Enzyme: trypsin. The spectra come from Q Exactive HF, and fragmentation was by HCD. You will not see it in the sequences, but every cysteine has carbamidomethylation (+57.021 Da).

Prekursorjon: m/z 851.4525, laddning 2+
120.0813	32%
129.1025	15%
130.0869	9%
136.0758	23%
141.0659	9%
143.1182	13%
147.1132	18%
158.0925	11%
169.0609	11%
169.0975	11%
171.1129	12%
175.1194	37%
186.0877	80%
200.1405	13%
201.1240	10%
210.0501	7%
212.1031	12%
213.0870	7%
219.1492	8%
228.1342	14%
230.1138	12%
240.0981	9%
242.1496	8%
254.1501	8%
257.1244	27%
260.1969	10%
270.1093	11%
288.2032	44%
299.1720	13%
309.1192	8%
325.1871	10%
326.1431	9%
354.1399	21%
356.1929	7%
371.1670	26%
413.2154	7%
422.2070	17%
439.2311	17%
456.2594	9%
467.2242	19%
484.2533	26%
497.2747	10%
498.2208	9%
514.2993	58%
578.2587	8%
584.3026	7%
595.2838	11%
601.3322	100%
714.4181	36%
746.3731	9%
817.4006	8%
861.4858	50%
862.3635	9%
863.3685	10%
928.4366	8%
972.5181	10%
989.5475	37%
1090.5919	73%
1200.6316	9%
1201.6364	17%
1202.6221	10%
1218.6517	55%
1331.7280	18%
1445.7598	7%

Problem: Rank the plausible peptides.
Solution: ANANLQTQFISPEIR (99%)

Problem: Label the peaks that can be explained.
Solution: 175.1194: y1+ | 288.2032: y2+ | 514.2993: y4+ | 601.3322: y5+ | 714.4181: y6+ | 861.4858: y7+ | 989.5475: y8+ | 1090.5919: y9+ | 1218.6517: y10+ | 1331.7280: y11+ | 186.0877: b2+ | 257.1244: b3+ | 371.1670: b4+ | 484.2533: b5+ | 497.2747: y4-NH3+ | 584.3026: y5-NH3+ | 972.5181: y8-NH3+ | 1200.6316: y10-H2O+ | 169.0609: b2-NH3+ | 240.0981: b3-NH3+ | 354.1399: b4-NH3+ | 467.2242: b5-NH3+ | 595.2838: b6-NH3+ | 158.0925: a2+ | 456.2594: a5+ | 200.1405: internal NL-CO | 201.1240: internal IS | 212.1031: internal QT-H2O | 228.1342: internal NL | 230.1138: internal QT | 242.1496: internal LQ | 299.1720: internal ANL | 356.1929: internal NLQ | 413.2154: internal NANL | 120.0813: imm. F

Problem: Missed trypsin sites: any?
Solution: No missed sites.

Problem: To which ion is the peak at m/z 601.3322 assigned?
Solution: The ion y5+ gives the peak at m/z 601.3322; it corresponds to the last 5 residues (SPEIR), charge 1+.